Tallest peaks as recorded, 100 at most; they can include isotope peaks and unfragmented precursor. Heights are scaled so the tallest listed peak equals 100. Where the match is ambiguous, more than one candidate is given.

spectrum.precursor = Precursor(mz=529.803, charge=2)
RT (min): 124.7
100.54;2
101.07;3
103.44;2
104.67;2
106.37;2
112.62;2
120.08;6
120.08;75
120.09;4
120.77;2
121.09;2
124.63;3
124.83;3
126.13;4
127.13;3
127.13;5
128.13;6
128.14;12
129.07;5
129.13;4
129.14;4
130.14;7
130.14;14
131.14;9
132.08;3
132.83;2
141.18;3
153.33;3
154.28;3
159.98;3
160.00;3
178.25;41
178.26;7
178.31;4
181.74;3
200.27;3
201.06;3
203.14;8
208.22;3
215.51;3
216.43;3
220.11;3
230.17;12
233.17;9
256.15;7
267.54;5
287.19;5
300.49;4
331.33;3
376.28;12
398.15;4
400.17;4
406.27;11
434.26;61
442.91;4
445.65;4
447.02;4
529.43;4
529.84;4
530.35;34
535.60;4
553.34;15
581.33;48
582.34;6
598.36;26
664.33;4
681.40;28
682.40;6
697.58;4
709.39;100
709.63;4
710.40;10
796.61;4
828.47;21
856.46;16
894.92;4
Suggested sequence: [TMT6plex]-GFFQFIA
Reliability: 0.85
Modified residues: a TMT 6/10/11-plex tag on the N-terminus | Calculated mass: 1057.5800 Da | Backbone bonds with an ion: 5 of 6 | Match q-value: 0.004 | Protein match: 3-chloro-4-hydroxyphenylacetate reductive dehalogenase (cprA, P81594) | Precursor neutral mass: 1057.591 Da | Residues whose order the peaks leave open: I6-A7
Annotation:
203.14 → y2
287.19 → b1
434.26 → b2
581.33 → b3
709.39 → b4
856.46 → b5
406.27 → a2
553.34 → a3
681.40 → a4
828.47 → a5
101.07 → imm Q
120.08 → imm F
230.17 → cleaved tag
126.13 → tag reporter
127.13 → tag reporter
127.13 → tag reporter
128.13 → tag reporter
128.14 → tag reporter
129.13 → tag reporter
129.14 → tag reporter
130.14 → tag reporter
130.14 → tag reporter
131.14 → tag reporter
121.09 → imm F isotope
582.34 → b3 isotope
682.40 → a4 isotope
710.40 → b4 isotope

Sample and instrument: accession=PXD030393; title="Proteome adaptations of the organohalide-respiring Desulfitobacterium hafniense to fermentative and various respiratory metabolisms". The biological material was derived from Desulfitobacterium hafniense DCB-2. Sample conditions: strain: DCB-2; material: cells; extract: OFF-Gel peptide fraction; fraction: 06. Digest: trypsin. Fragmentation by HCD; spectra measured on Orbitrap Fusion Lumos.